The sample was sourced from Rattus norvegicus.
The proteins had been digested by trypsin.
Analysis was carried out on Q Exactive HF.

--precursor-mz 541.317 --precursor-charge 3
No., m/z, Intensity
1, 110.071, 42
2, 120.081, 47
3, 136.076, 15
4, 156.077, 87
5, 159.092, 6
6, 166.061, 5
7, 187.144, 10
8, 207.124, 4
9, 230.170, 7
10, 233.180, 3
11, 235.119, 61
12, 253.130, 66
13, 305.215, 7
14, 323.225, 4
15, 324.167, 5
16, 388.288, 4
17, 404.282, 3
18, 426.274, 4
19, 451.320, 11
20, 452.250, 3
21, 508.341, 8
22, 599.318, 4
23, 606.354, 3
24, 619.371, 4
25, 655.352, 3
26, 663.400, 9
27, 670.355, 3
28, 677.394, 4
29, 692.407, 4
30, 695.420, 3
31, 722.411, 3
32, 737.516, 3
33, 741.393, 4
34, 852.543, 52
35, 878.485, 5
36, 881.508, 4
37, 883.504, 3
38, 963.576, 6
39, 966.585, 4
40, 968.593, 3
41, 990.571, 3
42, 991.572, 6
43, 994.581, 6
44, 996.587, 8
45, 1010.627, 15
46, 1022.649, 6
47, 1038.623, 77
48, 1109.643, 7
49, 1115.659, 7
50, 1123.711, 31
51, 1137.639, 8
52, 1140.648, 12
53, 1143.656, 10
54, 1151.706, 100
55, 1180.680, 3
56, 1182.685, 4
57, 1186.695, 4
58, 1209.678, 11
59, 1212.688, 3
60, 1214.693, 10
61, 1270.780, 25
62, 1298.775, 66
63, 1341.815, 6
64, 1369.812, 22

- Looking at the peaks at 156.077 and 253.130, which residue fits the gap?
  Gap of 97.053 observed, consistent with residue mass 97.053 for proline (P).

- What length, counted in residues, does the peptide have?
  Residues: 8.

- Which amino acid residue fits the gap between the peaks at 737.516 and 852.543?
  Taking the difference yields 115.027, in agreement with aspartate (D), residue mass 115.027.

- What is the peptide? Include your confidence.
  [TMTpro]-K[TMTpro]DWLFAPH
Reliability: 99%

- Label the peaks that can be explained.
  156.077,y1
253.130,y2
324.167,y3
737.516,b1
852.543,b2
1038.623,b3
1151.706,b4
1298.775,b5
1369.812,b6
235.119,y2-H2O
1010.627,a3
1123.711,a4
1270.780,a5
1341.815,a6
110.071,immonium H
120.081,immonium F
159.092,immonium W
305.215,intact tag

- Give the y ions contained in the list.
  y1, y2 and y3.

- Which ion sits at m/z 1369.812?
  The ion b6 gives the peak at m/z 1369.812; it corresponds to the first 6 residues (KDWLFA), charge 1+.